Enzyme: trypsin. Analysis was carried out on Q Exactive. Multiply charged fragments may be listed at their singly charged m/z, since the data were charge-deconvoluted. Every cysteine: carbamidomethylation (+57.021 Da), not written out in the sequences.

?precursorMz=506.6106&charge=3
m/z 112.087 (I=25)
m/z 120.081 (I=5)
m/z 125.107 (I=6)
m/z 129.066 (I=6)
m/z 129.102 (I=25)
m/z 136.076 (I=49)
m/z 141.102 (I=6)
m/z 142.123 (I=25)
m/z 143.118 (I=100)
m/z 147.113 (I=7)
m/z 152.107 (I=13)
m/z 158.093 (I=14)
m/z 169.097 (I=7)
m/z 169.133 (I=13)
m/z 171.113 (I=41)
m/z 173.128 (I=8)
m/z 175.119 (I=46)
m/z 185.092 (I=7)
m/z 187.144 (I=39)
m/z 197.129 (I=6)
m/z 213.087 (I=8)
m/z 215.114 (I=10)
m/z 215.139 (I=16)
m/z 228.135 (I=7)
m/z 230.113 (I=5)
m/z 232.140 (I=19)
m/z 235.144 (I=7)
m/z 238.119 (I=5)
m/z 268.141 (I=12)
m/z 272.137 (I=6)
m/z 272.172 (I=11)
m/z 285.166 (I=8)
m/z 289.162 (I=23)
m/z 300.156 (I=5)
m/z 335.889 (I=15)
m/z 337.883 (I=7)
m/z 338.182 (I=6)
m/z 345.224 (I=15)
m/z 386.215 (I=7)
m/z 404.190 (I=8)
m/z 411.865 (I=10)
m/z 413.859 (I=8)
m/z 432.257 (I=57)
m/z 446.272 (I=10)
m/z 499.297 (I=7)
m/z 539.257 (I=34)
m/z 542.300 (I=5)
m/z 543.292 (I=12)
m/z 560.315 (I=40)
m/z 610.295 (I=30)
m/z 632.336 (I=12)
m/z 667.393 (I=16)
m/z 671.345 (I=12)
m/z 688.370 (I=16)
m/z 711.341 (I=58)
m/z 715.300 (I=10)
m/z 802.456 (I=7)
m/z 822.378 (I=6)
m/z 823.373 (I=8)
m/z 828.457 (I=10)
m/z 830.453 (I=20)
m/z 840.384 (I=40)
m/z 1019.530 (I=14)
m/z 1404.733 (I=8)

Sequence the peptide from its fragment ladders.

Taking the precursor at m/z 506.6106 with its charge of 3+, we get a neutral mass of 1516.810 Da.

y series read C-terminus first; origin at water plus a proton (19.018):
y1 175.119: +156.101 = R
y2 232.140: +57.021 = G
y3 345.224: +113.084 = L/I
y4 432.257: +87.033 = S
y5 560.315: +128.058 = Q
y6 688.370: +128.055 = Q
y ion 1019.530: +331.160 = a gap that this step does not resolve
y ion 1404.733: +385.203 = a gap that this step does not resolve
Mass difference, last y ion to MH+: 113.08 = L/I

Take a proton (1.007) as the start and read the b series from the N-terminus:
b2 215.139: +214.132 = a mass that would fit L/I + T
b4 499.297: +284.158 = a mass that would fit Q + R
b6 667.393: +168.096 = a mass that would fit A + P
b7 830.453: +163.060 = Y

Joining the ladders at b 215.139 and y 1404.733: 101.05 = T

Putting the steps together: LT[284.158][168.096]YQQSLGR. This is not a full sequence. L stands for leucine or isoleucine, which have the same mass.

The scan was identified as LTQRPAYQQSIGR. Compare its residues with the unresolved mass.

284.158 Da is QR, whose residues add up to 284.160.
168.096 Da is PA, whose residues add up to 168.090.
The whole peptide comes to 1516.811 Da, against 1516.810 measured.

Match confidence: near certain, 99%
Fragment assignments: y1 at 175.119, y2 at 232.140, y3 at 345.224, y4 at 432.257, y5 at 560.315, y6 at 688.370, y9 at 1019.530, y12 at 1404.733, b2 at 215.139, b4 at 499.297, b6 at 667.393, b7 at 830.453, y1-NH3 at 158.093, y2-NH3 at 215.114, y5-H2O at 542.300, y5-NH3 at 543.292, y6-NH3 at 671.345, b2-H2O at 197.129, a2 at 187.144, a7 at 802.456, internal TQR at 386.215, immonium R-NH3 at 112.087, immonium Y at 136.076